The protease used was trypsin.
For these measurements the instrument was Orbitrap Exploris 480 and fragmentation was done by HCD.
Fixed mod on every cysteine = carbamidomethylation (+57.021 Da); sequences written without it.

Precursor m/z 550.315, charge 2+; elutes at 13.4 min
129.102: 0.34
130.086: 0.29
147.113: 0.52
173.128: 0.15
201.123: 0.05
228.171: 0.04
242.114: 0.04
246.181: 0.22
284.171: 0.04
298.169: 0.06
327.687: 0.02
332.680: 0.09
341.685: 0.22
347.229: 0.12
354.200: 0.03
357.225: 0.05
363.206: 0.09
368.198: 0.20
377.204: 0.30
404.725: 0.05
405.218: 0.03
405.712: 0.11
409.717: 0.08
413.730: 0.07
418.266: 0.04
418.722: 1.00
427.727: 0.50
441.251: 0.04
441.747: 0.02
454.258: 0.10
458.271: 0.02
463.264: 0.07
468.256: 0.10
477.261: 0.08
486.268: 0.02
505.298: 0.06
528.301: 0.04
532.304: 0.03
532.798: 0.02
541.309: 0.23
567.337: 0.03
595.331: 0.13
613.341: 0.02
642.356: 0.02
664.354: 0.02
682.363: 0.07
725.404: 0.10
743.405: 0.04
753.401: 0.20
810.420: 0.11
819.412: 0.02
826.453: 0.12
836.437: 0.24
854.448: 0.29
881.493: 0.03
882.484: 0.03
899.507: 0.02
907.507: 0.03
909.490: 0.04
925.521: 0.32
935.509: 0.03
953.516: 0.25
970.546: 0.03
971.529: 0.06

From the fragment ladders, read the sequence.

Precursor record: m/z 550.315 | charge 2+ | neutral mass 1098.615 Da.

y series, read from the C-terminus, beginning at water plus a proton (19.018):
y1 147.113: +128.095 = K
y2 246.181: +99.068 = V
y3 347.229: +101.048 = T
y4 418.266: +71.037 = A
y5 505.298: +87.032 = S
y6 642.356: +137.058 = H
y7 743.405: +101.049 = T
y8 899.507: +156.102 = R
Difference between MH+ and the last y ion: 200.12 = tentatively L/I + S, or T + V, order unknown

b-ion series, N-terminus onward, starting at 1.007 (a proton):
b2 201.123: +200.116 = tentatively L/I + S, or T + V, order unknown
b3 357.225: +156.102 = R
b4 458.271: +101.046 = T
b5 595.331: +137.060 = H
b6 682.363: +87.032 = S
b7 753.401: +71.038 = A
b8 854.448: +101.047 = T
b9 953.516: +99.068 = V
The gap from the last b ion to the whole peptide (MH+, less water) is 128.10, which corresponds to K

Reading, N- to C-terminus: [gap 200.116]RTHSATVK (unresolved stretches are given as masses).

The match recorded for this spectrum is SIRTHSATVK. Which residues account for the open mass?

200.116: SI, 200.116 by calculation
The whole peptide comes to 1098.615 Da, against 1098.615 measured.

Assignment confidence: very strong, 99%
Assignments: 147.11 -> y1 +K, 246.18 -> y2 +V, 347.23 -> y3 +T, 418.27 -> y4 +A, 505.30 -> y5 +S, 642.36 -> y6 +H, 743.41 -> y7 +T, 899.51 -> y8 +R, 201.12 -> b2 +SI, 357.23 -> b3 +R, 458.27 -> b4 +T, 595.33 -> b5 +H, 298.17 -> b5++, 682.36 -> b6 +S, 341.69 -> b6++, 753.40 -> b7 +A, 377.20 -> b7++, 854.45 -> b8 +T, 427.73 -> b8++, 953.52 -> b9 +V, 477.26 -> b9++, 129.10 -> y1-H2O, 130.09 -> y1-NH3, 228.17 -> y2-H2O, 881.49 -> y8-H2O, 882.48 -> y8-NH3, 441.75 -> y8-NH3++, 664.35 -> b6-H2O, 332.68 -> b6-H2O++, 368.20 -> b7-H2O++, 836.44 -> b8-H2O, 418.72 -> b8-H2O++, 935.51 -> b9-H2O, 468.26 -> b9-H2O++, 173.13 -> a2, 567.34 -> a5, 725.40 -> a7, 826.45 -> a8, 925.52 -> a9, 541.31 -> precursor-H2O++